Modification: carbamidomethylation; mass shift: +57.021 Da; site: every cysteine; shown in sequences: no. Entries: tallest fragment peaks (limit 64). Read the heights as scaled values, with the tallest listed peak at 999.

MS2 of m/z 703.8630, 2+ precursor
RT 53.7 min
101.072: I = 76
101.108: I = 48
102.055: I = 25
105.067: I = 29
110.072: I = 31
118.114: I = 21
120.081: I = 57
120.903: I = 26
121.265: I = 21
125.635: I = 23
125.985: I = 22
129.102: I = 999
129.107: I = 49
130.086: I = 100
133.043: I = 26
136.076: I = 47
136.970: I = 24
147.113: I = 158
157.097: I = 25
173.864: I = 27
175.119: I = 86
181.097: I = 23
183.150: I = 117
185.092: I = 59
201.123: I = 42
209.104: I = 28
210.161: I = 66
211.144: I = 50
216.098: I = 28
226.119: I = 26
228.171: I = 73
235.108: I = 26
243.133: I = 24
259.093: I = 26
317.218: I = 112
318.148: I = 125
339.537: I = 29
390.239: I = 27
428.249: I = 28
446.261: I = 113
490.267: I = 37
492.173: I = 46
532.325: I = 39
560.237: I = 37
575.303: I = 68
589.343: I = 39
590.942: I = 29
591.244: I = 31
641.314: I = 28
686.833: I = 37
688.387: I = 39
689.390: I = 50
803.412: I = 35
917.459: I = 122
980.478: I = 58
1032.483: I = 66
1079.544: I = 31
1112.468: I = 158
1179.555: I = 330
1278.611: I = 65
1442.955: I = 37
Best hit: KVFDNDIEEGLK
P(correct): 0.99
Mods: none
Molecular formula: C62H99N15O22
Error: +1.8 ppm
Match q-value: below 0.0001
Organism: Dicentrarchus labrax
Neutral mass: 1405.711 Da
Order not shown by the fragments: G10-L11
Annotated peaks: 101.11 is a1, 102.06 is imm E, 120.08 is imm F, 129.10 is y1-H2O, 130.09 is y1-NH3, 147.11 is y1, 210.16 is b2-H2O, 211.14 is b2-NH3, 228.17 is b2, 317.22 is y3, 428.25 is y4-H2O, 446.26 is y4, 490.27 is b4, 492.17 is internal FDND, 575.30 is y5, 688.39 is y6, 803.41 is y7, 917.46 is y8, 1032.48 is y9, 1179.56 is y10, 1278.61 is y11

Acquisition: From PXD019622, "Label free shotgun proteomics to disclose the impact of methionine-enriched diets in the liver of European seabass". Species of origin: Dicentrarchus labrax. Recorded for this sample: material: liver; time: 85 days of feeding. The proteins had been digested by trypsin. MS instrument: Q Exactive.